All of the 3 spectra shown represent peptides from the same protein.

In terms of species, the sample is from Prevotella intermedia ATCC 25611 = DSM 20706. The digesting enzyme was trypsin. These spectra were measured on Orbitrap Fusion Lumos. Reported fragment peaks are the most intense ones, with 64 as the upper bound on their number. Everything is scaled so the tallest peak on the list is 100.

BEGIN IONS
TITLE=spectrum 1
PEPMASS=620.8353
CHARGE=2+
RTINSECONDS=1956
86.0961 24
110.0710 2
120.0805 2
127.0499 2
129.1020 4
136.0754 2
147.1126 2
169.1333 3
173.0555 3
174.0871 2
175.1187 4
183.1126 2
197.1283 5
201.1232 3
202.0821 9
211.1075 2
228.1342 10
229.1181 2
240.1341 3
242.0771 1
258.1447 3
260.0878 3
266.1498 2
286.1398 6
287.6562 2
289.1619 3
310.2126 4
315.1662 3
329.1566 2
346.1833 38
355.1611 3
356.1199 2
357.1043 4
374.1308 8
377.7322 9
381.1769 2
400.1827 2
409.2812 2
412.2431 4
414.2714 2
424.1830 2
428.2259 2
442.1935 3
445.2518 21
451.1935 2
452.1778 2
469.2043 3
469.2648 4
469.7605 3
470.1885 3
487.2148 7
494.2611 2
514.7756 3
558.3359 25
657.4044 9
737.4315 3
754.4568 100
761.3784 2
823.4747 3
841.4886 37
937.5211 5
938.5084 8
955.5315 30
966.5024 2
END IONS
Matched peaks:
- 175.1187: y1 +R
- 289.1619: y3 +GG
- 346.1833: y4 +G
- 445.2518: y5 +V
- 558.3359: y6 +L
- 657.4044: y7 +V
- 754.4568: y8 +P
- 377.7322: y8(2+)
- 841.4886: y9 +S
- 955.5315: y10 +N
- 173.0555: b2 +GD
- 286.1398: b3 +I
- 400.1827: b4 +N
- 487.2148: b5 +S
- 329.1566: y4-NH3
- 428.2259: y5-NH3
- 737.4315: y8-NH3
- 823.4747: y9-H2O
- 412.2431: y9-H2O(2+)
- 937.5211: y10-H2O
- 938.5084: y10-NH3
- 469.2648: y10-H2O(2+)
- 469.7605: y10-NH3(2+)
- 469.2043: b5-H2O
- 470.1885: b5-NH3
- 258.1447: a3
- 169.1333: internal PV-CO
- 174.0871: internal NS-CO
- 197.1283: internal PV
- 201.1232: internal DI-CO
- 202.0821: internal NS
- 228.1342: internal IN
- 229.1181: internal DI
- 310.2126: internal PVL
- 315.1662: internal INS
- 409.2812: internal PVLV
- 86.0961: L/I immonium
Possible peptides:
1. GDINSPVLVGGGR (prob. 99%)

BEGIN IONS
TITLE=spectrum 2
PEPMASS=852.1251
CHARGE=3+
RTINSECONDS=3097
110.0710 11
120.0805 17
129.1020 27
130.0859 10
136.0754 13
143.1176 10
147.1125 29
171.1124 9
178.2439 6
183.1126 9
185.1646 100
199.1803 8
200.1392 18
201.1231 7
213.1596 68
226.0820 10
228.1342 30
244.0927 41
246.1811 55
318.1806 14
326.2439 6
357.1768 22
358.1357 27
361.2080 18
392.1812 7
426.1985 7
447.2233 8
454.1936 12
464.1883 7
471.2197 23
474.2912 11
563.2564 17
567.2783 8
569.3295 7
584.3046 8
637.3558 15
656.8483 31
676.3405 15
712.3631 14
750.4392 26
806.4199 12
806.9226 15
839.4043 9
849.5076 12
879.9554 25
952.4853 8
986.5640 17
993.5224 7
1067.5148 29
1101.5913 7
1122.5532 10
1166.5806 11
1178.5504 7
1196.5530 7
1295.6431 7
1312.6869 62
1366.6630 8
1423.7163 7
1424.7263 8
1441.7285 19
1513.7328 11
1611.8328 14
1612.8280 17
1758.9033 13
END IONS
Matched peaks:
- 147.1125: y1 +K
- 246.1811: y2 +V
- 361.2080: y3 +D
- 474.2912: y4 +L
- 637.3558: y5 +Y
- 750.4392: y6 +L
- 849.5076: y7 +V
- 986.5640: y8 +H
- 1101.5913: y9 +D
- 1312.6869: y11 +PN
- 656.8483: y11(2+)
- 1441.7285: y12 +E
- 1611.8328: y14 +GI
- 806.4199: y14(2+)
- 1758.9033: y15 +F
- 879.9554: y15(2+)
- 993.5224: y17(2+) +NI
- 213.1596: b2 +VI
- 326.2439: b3 +L
- 569.3295: b5 +NE
- 129.1020: y1-H2O
- 130.0859: y1-NH3
- 1423.7163: y12-H2O
- 712.3631: y12-H2O(2+)
- 185.1646: a2
- 143.1176: internal GI-CO
- 171.1124: internal GI
- 200.1392: internal LN-CO
- 226.0820: internal NE-H2O
- 228.1342: internal LN
- 244.0927: internal NE
- 318.1806: internal IFG
- 357.1768: internal LNE
- 358.1357: internal NEN
- 392.1812: internal YLD
- 447.2233: internal FGIE
- 464.1883: internal PNDH
- 471.2197: internal LNEN
- 563.2564: internal PNDHV
- 676.3405: internal PNDHVL
- 110.0710: H immonium
- 120.0805: F immonium
- 136.0754: Y immonium
- 806.9226: y14(2+) iso1
- 1424.7263: y12-H2O iso1
- 1612.8280: y14 iso1
Possible peptides:
1. VILNENIFGIEPNDHVLYLDVK (prob. 99%)

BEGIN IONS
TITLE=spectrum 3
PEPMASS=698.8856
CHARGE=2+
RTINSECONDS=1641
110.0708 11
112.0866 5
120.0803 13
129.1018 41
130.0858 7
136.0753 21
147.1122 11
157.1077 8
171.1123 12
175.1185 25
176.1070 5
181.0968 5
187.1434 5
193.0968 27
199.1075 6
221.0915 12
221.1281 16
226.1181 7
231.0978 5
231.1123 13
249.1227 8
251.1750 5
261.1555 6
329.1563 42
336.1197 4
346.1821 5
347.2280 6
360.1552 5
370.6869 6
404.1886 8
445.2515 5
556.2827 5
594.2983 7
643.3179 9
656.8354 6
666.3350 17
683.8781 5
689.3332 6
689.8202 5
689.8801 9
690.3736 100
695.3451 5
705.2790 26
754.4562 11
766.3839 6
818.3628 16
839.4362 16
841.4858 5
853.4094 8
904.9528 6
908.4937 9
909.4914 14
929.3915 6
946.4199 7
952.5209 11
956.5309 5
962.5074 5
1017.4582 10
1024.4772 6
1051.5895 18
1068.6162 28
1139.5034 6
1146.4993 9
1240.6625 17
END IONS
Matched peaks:
- 175.1185: y1 +R
- 346.1821: y4 +GGG
- 445.2515: y5 +V
- 754.4562: y8 +PVL
- 841.4858: y9 +S
- 1068.6162: y11 +IN
- 1240.6625: y13 +GD
- 329.1563: b3 +RGD
- 556.2827: b5 +IN
- 643.3179: b6 +S
- 370.6869: b7(2+) +P
- 839.4362: b8 +V
- 952.5209: b9 +L
- 1051.5895: b10 +V
- 157.1077: y1-H2O
- 689.8801: p-H2O(2+)
- 690.3736: p-NH3(2+)
- 112.0866: R-NH3 immonium
Possible peptides:
1. RGDINSPVLVGGGR (prob. 99%)

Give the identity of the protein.
Large ribosomal subunit protein uL4 (rplD, A0A0S3UJA6).

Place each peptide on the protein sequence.
VILNENIFGIEPNDHVLYLDVK (17-38), RGDINSPVLVGGGR (75-88), GDINSPVLVGGGR (76-88).

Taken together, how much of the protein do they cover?
They cover 17% of the protein, 36 of its 209 residues.